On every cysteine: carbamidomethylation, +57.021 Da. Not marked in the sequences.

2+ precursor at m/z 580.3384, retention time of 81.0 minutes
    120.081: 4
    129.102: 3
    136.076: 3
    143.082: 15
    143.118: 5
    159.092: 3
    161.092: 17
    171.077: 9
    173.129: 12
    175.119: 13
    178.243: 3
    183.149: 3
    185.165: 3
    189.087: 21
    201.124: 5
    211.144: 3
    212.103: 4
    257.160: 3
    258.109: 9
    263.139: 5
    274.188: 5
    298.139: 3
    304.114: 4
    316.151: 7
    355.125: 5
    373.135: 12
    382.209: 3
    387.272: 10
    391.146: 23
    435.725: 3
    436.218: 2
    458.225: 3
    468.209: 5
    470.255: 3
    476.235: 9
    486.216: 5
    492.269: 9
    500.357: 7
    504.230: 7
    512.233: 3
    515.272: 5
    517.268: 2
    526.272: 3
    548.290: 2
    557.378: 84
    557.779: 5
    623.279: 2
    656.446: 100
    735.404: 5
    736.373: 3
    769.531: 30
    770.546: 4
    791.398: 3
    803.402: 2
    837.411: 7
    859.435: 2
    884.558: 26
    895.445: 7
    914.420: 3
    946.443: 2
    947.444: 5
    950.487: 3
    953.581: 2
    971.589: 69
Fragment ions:
ion	m/z
y1	175.119
y2	274.188
y3	387.272
y4	500.357
y5	557.378
y6	656.446
y7	769.531
y8	884.558
y9	971.589
b2	189.087
b4	391.146
b5	504.230
y2-NH3	257.160
y9-H2O	953.581
b2-H2O	171.077
b3-H2O	258.109
b4-H2O	373.135
b5-H2O	486.216
a2	161.092
a5	476.235
internal SDI-H2O	298.139
internal TSD	304.114
internal SDI	316.151
Putative IDs: {"STSDIVGLIVR": 0.99}
Precursor mass error: +1.2 ppm
Backbone bonds with an ion: 9 of 10
Protein: Transcriptional regulator, LacI family (Moth_0629, Q2RKT1)
Residues: 60-70
Protein's organism: Moorella thermoacetica

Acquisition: Source organism: Moorella thermoacetica ATCC 39073. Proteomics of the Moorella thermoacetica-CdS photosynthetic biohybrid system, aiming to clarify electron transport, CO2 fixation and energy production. Sample conditions: strain: ATCC 39073. The sample was digested using trypsin. The measurements used Orbitrap Fusion Lumos as the mass spectrometer and HCD for fragmentation.